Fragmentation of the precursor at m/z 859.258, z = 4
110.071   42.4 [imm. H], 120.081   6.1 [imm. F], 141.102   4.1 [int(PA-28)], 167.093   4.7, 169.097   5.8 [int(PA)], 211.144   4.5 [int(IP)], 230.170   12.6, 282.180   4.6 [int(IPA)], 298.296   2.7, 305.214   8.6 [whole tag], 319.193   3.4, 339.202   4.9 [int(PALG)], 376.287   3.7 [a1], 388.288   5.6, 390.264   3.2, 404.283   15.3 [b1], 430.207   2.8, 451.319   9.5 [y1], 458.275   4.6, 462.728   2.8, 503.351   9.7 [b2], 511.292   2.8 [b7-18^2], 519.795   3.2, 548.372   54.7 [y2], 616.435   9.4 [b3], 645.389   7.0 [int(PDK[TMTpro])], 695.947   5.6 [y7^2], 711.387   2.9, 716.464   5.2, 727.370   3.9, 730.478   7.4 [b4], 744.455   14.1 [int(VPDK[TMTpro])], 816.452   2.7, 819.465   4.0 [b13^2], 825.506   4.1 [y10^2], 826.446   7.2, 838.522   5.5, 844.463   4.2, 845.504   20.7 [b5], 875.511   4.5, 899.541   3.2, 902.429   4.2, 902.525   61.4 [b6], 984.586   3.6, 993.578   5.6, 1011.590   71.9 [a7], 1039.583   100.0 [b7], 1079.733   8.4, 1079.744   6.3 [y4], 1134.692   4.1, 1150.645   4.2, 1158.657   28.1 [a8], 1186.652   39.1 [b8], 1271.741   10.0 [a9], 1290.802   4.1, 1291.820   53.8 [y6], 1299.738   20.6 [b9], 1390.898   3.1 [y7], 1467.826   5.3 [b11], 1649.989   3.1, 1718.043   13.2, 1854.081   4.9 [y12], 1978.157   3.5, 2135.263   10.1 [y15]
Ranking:
* [TMTpro]-VVLNDGHFIPALGFGTTVPDK[TMTpro]VPK[TMTpro] | 99%
Explained intensity: 83% | Measured neutral mass: 3433.003 Da | Residues whose order the peaks leave open: P10-A11, G15-T17, P19-D20, K21-V22

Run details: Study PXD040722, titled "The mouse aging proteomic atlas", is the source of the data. Sample: Mus musculus. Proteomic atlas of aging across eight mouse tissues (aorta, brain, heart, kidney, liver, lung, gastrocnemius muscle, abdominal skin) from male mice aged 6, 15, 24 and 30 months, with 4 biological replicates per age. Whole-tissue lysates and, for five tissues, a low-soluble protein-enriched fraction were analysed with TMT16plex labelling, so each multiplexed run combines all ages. Conditions of this sample: strain: C57BL/6J; genotype: wild type; mixed in run: ages 6, 15, 24 and 30 months. Digestion of the proteins employed trypsin. MS instrument: Orbitrap Fusion Lumos.